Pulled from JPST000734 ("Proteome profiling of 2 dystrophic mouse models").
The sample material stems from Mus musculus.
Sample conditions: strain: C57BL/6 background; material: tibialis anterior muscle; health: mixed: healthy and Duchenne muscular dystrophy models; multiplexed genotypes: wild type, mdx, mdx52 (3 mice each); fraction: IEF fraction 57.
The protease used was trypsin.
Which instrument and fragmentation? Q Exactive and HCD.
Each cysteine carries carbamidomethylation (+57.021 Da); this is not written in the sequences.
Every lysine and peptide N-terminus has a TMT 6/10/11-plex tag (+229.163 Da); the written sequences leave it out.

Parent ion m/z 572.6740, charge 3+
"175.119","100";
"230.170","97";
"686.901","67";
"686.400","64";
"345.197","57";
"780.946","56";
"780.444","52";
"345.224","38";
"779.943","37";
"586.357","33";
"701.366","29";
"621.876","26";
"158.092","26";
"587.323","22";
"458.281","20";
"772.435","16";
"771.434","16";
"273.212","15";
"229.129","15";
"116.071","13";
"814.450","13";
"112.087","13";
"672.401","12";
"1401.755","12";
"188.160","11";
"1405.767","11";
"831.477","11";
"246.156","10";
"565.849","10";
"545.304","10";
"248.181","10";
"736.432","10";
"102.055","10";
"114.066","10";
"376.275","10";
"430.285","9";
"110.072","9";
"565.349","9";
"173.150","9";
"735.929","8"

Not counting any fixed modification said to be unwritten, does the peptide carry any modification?
No, there is none to report.

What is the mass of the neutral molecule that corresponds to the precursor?
Take the m/z, subtract 1.00728, multiply what remains by 3, and you get 1715.000 Da.

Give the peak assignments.
m/z 102.06: imm E
m/z 112.09: imm R-NH3
m/z 158.09: y1-NH3
m/z 175.12: y1
m/z 229.13: y2-NH3
m/z 230.17: intact tag
m/z 246.16: y2
m/z 345.20: b1
m/z 345.22: y3
m/z 430.29: a2
m/z 458.28: b2
m/z 545.30: y5
m/z 565.35: y8^2
m/z 565.85: y8^2 M+1
m/z 586.36: b6^2
m/z 587.32: b3
m/z 621.88: b7^2
m/z 686.40: b8^2
m/z 686.90: b8^2 M+1
m/z 701.37: b4
m/z 735.93: b9^2
m/z 736.43: b9^2 M+1
m/z 814.45: b5

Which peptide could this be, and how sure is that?
DLENLKAEVAR
Confidence in the match: high, 99%
Next best: none close

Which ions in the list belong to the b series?
b1, b2, b3, b4, b5, b6, b7, b8 and b9.

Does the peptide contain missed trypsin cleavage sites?
The missed-cleavage count is 1, with no cut after K6.

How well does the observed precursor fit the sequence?
A theoretical m/z of 572.6734 puts the error at +1.1 ppm.